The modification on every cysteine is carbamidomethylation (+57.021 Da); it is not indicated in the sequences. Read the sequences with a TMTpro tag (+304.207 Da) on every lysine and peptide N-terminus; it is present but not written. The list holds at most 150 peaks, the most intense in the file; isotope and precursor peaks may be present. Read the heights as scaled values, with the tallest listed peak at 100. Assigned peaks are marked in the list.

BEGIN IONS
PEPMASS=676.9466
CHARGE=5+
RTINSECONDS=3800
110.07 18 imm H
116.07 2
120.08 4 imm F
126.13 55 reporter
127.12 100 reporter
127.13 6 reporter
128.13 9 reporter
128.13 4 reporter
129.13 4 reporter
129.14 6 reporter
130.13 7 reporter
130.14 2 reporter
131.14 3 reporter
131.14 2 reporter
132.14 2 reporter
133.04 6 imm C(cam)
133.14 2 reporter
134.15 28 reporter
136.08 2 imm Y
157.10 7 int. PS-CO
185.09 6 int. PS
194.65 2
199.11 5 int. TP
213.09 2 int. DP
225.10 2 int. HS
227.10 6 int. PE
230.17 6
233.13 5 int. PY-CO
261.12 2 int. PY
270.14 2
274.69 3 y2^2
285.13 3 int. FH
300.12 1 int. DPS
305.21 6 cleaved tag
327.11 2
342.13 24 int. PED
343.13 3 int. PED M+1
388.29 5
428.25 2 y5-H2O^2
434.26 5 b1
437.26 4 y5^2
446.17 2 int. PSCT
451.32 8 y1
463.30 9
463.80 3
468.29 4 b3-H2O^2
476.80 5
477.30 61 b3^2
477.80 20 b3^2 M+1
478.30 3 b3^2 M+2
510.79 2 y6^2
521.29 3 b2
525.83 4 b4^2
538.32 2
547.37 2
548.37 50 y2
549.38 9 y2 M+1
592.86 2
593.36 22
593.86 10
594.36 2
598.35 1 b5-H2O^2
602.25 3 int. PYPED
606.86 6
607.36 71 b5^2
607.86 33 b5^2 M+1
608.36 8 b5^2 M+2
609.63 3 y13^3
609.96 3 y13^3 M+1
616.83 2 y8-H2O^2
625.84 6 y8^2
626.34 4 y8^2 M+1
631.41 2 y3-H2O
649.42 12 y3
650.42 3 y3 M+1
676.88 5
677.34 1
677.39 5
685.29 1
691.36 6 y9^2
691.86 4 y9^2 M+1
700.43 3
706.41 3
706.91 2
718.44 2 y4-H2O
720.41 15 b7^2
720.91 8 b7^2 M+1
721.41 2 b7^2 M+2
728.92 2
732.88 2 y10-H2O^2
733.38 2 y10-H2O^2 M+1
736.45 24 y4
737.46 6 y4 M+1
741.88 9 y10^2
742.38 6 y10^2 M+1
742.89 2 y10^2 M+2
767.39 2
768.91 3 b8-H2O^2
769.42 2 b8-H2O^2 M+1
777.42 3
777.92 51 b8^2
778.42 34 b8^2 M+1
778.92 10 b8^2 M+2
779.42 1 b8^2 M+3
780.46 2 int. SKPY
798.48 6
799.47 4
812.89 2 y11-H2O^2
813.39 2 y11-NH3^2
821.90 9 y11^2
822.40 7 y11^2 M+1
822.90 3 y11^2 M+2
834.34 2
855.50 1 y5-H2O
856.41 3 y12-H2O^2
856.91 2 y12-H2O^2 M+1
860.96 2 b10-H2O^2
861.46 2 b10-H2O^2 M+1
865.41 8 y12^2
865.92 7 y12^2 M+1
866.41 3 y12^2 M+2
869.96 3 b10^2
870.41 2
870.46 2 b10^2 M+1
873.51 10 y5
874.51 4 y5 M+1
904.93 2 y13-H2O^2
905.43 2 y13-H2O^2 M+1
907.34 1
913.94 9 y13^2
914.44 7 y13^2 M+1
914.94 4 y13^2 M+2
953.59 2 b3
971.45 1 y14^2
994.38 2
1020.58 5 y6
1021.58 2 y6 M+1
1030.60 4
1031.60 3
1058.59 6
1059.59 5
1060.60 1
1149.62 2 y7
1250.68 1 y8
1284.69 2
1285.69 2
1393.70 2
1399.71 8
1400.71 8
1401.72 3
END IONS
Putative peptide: ESKPYPEDPSCTMTEFHSTPK (very high, 99%)
Modified residues: only the fixed ones | Monoisotopic mass: 3379.6886 Da | Precursor error: +2.4 ppm | Protein match: Aminopeptidase N (Anpep, P97449) | Protein positions: 253-273 | Protein's organism: Mus musculus

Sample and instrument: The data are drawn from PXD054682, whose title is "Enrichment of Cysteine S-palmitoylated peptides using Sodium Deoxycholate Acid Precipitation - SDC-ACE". The study's record names Acyrthosiphon pisum and Mus musculus. Conditions of this sample: material: tissue membrane protein fraction (pooled TMT mix of six tissues); tmt channels: kidney, heart, brain, liver, brown adipose tissue, white adipose tissue (2 replicates each), tissue mixture; extract: SDC-ACE enriched de-palmitoylated peptides; method: TMTpro labelling, high pH RP fractionation, Orbitrap Exploris 480, HCD; fraction: high pH fraction 04. Digestion protease: trypsin. Fragmentation was done with HCD.